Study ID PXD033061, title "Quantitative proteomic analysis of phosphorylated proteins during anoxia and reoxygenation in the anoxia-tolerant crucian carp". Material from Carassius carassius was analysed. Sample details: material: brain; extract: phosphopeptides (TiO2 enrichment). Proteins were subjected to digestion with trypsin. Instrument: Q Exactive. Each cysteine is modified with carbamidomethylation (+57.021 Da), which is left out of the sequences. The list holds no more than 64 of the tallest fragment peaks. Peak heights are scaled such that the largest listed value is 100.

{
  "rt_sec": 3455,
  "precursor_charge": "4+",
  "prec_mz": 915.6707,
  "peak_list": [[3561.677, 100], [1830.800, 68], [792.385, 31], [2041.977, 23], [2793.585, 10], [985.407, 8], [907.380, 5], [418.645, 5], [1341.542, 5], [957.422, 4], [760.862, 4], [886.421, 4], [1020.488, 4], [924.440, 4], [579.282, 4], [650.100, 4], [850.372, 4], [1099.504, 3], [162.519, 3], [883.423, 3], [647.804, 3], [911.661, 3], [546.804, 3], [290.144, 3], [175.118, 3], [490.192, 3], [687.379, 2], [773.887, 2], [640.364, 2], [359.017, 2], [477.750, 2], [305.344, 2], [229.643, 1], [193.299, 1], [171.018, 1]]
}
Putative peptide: GSYSSQHTHPGPELRPLQS[+79.9663]PEHHIDPIYEDR (strong)
PTMs: phosphorylation on S19; Elemental formula: C156H232N47O54P; Bond coverage: 8 of 30; From protein: Catenin delta-2 isoform X1 (ctnnd2a, A0A6P6J7J8); Position in protein: 390-420; Precursor neutral mass: 3658.654 Da; Order taken from the database: G1-H9, P10-S19, P20-E21, I24-D25, P26-E29
Fragment assignments:
m/z 175.118: y1 +R
m/z 290.144: y2 +D
m/z 792.385: y6
m/z 1020.488: y8 +ID
m/z 579.282: y9²⁺ +H
m/z 647.804: y10²⁺ +H
m/z 760.862: y12²⁺ +PE
m/z 985.407: b9
m/z 2041.977: b19-H3PO4